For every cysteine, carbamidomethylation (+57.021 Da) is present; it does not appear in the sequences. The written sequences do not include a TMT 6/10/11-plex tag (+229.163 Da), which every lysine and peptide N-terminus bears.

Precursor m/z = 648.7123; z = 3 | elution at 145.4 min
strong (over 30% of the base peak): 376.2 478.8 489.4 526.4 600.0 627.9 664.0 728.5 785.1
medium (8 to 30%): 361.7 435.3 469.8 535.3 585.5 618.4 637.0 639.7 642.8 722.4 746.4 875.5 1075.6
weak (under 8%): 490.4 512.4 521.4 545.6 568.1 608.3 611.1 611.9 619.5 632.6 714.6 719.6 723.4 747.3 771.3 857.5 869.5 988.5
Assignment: ELLHFSIEQEIK (prob. 0.99)
Elemental formula: C84[13C]8H148N18[15N]2O25
Monoisotopic mass: 1943.1134 Da
From protein: Uveal autoantigen with coiled-coil domains and ankyrin repeats (UACA, Q9BZF9)
Protein positions: 1276-1287
Organism: Homo sapiens
Precursor neutral mass: 1943.115 Da
Order not shown by the fragments: E1-L3
Assigned peaks:
m/z 361.7: b(4)++
m/z 376.2: y(1)
m/z 435.3: b(5)++
m/z 469.8: b(6)-H2O++
m/z 478.8: b(6)++
m/z 489.4: y(2)
m/z 490.4: y(2) M+1
m/z 526.4: b(7)-H2O++
m/z 535.3: b(7)++
m/z 585.5: b(3)
m/z 600.0: b(8)++
m/z 618.4: y(3)
m/z 619.5: y(3) M+1
m/z 642.8: precursor-H2O+++
m/z 664.0: b(9)++
m/z 722.4: b(4)
m/z 723.4: b(4) M+1
m/z 728.5: b(10)++
m/z 746.4: y(4)
m/z 747.3: y(4) M+1
m/z 785.1: b(11)++
m/z 857.5: y(5)-H2O
m/z 869.5: b(5)
m/z 875.5: y(5)
m/z 988.5: y(6)
m/z 1075.6: y(7)

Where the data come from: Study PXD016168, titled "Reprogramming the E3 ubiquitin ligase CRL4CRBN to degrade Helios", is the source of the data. The sample was prepared from Homo sapiens. The sample: run type: fraction series; strain: Jurkat; material: cells; health: T-cell acute lymphoblastic leukemia cell line; time: 4 hours; tmt channels: vehicle (DMSO) x3, ALV1 1 µM, ALV2 1 µM; fraction: 1. Proteins were cut into peptides with trypsin. The instrument was Orbitrap Fusion Lumos, and the fragmentation method was CID. Low-resolution MS/MS; allow 0.5 m/z on fragment masses.